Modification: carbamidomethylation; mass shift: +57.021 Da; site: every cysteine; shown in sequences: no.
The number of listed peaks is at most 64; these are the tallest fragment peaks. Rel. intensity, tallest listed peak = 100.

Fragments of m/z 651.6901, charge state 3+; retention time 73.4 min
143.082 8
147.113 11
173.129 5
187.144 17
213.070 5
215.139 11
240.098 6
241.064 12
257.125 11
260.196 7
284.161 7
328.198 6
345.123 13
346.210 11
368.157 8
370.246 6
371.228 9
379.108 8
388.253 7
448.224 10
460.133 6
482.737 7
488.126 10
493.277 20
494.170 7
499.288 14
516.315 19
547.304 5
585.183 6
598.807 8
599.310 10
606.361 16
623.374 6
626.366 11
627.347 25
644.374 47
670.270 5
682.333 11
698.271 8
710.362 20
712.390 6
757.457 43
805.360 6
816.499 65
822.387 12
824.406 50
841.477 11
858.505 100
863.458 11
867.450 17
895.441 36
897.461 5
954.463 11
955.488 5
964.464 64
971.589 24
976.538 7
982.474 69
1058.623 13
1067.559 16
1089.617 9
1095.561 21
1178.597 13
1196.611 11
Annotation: 147.113 y1 +K | 260.196 y2 +L | 388.253 y3 +Q | 516.315 y4 +Q | 644.374 y5 +Q | 757.457 y6 +L | 858.505 y7 +T | 971.589 y8 +I | 1058.623 y9 +S | 143.082 b1 +(carb)-V | 547.304 b4 +FRT | 710.362 b5 +Y | 824.406 b6 +N | 895.441 b7 +A | 448.224 b7++ | 982.474 b8 +S | 1095.561 b9 +I | 1196.611 b10 +T | 598.807 b10++ | 370.246 y3-H2O | 371.228 y3-NH3 | 499.288 y4-NH3 | 627.347 y5-NH3 | 841.477 y7-NH3 | 964.464 b8-H2O | 482.737 b8-H2O++ | 1178.597 b10-H2O | 867.450 a7 | 1067.559 a9 | 187.144 int IT-CO | 215.139 int IT | 257.125 int QQ | 599.310 b10++ isotope
Assignment: (carb)-VFRTYNASITLQQQLK
Estimated confidence: firm
Molecular formula: C87H141N25O26
Calculated monoisotopic mass: 1952.0480 Da
Mass error: +0.3 ppm
Backbone bonds with an ion: 13 of 15
Protein match: DNA topoisomerase 1 (TOP1, P11387)
Organism: Homo sapiens
Order taken from the database: F2-T4

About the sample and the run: Sample organism: Homo sapiens. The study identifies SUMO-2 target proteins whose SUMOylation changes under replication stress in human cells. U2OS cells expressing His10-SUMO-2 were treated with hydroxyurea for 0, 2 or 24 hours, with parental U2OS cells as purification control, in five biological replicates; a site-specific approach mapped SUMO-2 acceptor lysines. Experimental condition: strain: U2OS; treatment: untreated; time: 0 h; extract: His10-SUMO-2 conjugate purification (denaturing). The proteins had been digested by trypsin. Fragmentation: HCD.